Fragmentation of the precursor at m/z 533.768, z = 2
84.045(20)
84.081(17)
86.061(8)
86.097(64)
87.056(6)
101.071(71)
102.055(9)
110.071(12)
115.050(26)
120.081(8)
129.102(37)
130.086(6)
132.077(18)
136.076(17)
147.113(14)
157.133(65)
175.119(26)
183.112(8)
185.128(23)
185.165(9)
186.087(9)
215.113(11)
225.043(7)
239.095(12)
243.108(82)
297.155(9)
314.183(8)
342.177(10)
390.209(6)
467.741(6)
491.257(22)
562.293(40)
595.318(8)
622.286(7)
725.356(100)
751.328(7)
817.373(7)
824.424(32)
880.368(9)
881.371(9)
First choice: GGQVYATNTR (99%)
Chemical formula: C44H71N15O16 | Calculated mass: 1065.5203 Da | Bonds covered: 7 of 9 | Taxon: Homo sapiens | Stretches of unproven order: N8-T9
Peak labels:
84.045: imm(Q-NH3)
87.056: a2
101.071: imm(Q)
115.050: b2
136.076: imm(Y)
175.119: y1
186.087: internal GQ
215.113: a3
243.108: b3
314.183: a4
342.177: b4
390.209: y3
467.741: y8-H2O 2+
491.257: y4
562.293: y5
725.356: y6
824.424: y7

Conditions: Taxon: Homo sapiens. Conditions of this sample: material: liver tissue; extract: insoluble fraction (RIPA pellet re-extraction). Proteins were proteolysed with trypsin. Fragmentation was carried out by HCD, with Q Exactive Plus as the instrument.